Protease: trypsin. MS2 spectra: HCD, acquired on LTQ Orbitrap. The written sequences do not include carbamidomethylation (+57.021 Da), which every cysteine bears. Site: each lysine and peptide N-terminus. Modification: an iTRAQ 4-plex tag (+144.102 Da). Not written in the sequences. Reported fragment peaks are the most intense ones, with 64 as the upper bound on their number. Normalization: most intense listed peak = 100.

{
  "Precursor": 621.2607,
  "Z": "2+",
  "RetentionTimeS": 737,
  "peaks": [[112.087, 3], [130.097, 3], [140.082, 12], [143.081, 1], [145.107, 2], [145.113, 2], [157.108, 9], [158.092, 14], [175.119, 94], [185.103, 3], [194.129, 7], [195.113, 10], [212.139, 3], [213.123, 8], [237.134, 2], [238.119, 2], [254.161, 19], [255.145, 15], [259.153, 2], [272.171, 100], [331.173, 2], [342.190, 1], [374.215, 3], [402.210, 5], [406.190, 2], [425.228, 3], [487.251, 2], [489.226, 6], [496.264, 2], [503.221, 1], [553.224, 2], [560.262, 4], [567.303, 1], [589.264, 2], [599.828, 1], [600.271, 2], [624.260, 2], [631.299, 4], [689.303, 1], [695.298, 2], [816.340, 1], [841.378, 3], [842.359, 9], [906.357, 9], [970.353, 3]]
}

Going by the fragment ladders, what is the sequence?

With m/z 621.2607 and charge 2+, the precursor has a neutral mass of 1240.507 Da.

y-ion series, C-terminus onward, starting at 19.018 (water plus a proton):
y1 175.119: +156.101 = R
y2 272.171: +97.052 = P
y(n) 689.303: +417.132 = a gap, left open
Beyond the last y ion, up to the whole peptide (MH+): 552.21 = a gap, left open

Stepping through the b ions from the N-terminus, beginning from a proton (1.007):
b1 259.153: +258.146 = N with the terminal +144.10
b2 406.190: +147.037 = M(+15.99)
b3 553.224: +147.034 = M(+15.99)
b4 624.260: +71.036 = A
b5 695.298: +71.038 = A
b7 970.353: +275.055 = tentatively C(+57.02) + D, order unknown
Last b ion to whole peptide (MH+, less water): 253.15 = tentatively P + R, order unknown

Result: NM[+15.9949]M[+15.9949]AA<gap 275.055>PR, incomplete where a mass is shown.

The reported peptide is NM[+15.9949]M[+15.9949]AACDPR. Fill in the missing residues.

C[+57.0215]D weighs 275.058, for the gap of 275.055.
Calculated mass 1240.512 Da; observed 1240.507 Da.

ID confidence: firm, 99%
Ion assignments:
y1: 175.119
y2: 272.171
y6: 689.303
b1: 259.153
b2: 406.190
b3: 553.224
b4: 624.260
b5: 695.298
b7: 970.353
y1-H2O: 157.108
y1-NH3: 158.092
y2-H2O: 254.161
y2-NH3: 255.145
b2-CH4SO: 342.190
b3-CH4SO: 489.226
b4-CH4SO: 560.262
b5-CH4SO: 631.299
b7-CH4SO: 906.357
prec-CH4SO++: 589.264
internal-AA: 143.081
imm(R-NH3): 112.087